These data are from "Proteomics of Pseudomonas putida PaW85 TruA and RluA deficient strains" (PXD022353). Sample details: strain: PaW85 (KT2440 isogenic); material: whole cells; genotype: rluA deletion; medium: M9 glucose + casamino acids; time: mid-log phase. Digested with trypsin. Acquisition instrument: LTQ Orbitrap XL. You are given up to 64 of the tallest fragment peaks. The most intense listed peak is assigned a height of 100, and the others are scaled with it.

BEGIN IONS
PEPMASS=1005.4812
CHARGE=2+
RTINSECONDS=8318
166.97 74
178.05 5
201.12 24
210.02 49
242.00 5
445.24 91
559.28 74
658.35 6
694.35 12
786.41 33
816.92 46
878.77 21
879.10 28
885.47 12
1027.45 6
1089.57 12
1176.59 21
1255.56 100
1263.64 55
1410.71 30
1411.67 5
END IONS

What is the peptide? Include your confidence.
1. IGEGDQFSSGFVQVNPNSK: almost certain

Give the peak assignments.
445.24 (y4), 559.28 (y5), 658.35 (y6), 786.41 (y7), 885.47 (y8), 1089.57 (y10), 1176.59 (y11), 1263.64 (y12), 1410.71 (y13)

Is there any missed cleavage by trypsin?
Count: 0.